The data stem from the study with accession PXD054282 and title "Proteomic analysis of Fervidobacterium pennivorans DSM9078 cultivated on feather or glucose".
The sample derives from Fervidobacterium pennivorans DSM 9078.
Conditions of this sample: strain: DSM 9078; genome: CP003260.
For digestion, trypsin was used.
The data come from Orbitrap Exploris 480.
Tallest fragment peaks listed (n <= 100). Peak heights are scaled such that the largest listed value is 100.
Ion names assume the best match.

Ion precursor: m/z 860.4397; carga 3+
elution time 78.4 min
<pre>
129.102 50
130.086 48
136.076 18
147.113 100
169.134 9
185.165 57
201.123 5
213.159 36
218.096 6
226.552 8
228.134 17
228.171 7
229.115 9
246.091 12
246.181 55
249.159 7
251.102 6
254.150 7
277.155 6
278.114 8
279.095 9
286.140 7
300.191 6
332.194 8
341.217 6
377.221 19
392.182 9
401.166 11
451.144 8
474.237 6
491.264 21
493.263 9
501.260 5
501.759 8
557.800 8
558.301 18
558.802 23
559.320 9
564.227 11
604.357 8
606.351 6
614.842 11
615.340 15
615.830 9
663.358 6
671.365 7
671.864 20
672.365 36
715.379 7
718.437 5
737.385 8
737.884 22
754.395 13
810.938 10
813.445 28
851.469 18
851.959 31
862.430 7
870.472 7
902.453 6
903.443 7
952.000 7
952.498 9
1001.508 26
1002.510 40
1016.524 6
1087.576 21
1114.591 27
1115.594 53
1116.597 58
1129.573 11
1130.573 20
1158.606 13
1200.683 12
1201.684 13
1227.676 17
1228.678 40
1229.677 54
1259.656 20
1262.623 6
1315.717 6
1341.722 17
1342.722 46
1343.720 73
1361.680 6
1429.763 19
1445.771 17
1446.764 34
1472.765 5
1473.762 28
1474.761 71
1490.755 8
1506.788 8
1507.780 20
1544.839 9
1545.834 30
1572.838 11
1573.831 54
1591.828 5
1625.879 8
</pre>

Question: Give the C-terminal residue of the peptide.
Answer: K (lysine).

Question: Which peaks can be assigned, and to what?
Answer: 129.102 is y1-H2O, 130.086 is y1-NH3, 136.076 is Imm-Y, 147.113 is y1, 286.140 is b3, 332.194 is y3, 401.166 is b4, 564.227 is b5, 715.379 is y14++, 813.445 is y16++, 870.472 is y17++, 952.000 is y18++, 952.498 is y18++ M+1, 1087.576 is y10, 1158.606 is y11, 1259.656 is y12, 1429.763 is y14, 1625.879 is y16

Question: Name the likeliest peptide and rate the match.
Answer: GDIDYIYNPVGLTAGEAEQLKGQK (confidence 0.99)

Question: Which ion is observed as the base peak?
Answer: m/z 147.113 is identified as y1, representing the last residue (K), charge 1+.

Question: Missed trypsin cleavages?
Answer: The sequence shows 1: after K21.

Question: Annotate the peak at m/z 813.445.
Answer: The annotation at m/z 813.445 is y16++, which stands for the last 16 residues (PVGLTAGEAEQLKGQK), charge 2+.

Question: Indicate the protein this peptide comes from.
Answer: ABC-type dipeptide transport system, periplasmic component (Ferpe_1462, H9UDD8), residues 286 to 309.